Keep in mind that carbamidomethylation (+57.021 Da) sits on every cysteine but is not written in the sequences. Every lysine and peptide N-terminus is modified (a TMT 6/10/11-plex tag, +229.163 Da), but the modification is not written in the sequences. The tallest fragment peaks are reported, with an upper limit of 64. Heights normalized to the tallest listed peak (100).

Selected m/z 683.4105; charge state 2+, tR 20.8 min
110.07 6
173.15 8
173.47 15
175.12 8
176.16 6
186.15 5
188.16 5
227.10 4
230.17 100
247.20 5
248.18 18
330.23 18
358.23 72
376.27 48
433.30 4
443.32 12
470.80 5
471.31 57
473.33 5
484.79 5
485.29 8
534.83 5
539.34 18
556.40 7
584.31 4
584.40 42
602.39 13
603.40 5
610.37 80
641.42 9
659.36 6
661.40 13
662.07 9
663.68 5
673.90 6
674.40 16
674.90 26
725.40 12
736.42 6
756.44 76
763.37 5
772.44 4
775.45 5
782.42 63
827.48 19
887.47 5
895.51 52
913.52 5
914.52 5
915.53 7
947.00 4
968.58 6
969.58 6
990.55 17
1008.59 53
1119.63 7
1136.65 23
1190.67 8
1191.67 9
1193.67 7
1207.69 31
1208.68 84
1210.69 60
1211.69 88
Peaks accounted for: 376.27 -> y1 +K, 539.34 -> y2 +Y, 610.37 -> y3 +A, 725.40 -> y4 +D, 782.42 -> y5 +G, 895.51 -> y6 +L, 1008.59 -> y7 +L, 358.23 -> b1 +Q, 471.31 -> b2 +L, 584.40 -> b3 +L, 641.42 -> b4 +G, 756.44 -> b5 +D, 827.48 -> b6 +A, 990.55 -> b7 +Y, 330.23 -> a1, 443.32 -> a2, 556.40 -> a3, 674.40 -> precursor-H2O²⁺, 674.90 -> precursor-NH3²⁺, 230.17 -> whole tag
Likeliest peptide: QLLGDAYK
Confidence: very strong
Molecular formula: C57[13C]8H106N12[15N]2O17; Precursor error: -0.4 ppm; Matched intensity: 59%; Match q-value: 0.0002; Residues the ladder does not order: none

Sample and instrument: Sample from Thermochaetoides thermophila. Sample conditions: strain: CGMCC 3.17990; material: mycelium; medium: CCM medium; time: 3 days growth; temperature: 30, 50 and 55 °C mixed in one TMT set; fraction: 10. Proteolysis: trypsin. Fragment spectra were generated by HCD and measured on Q Exactive Plus.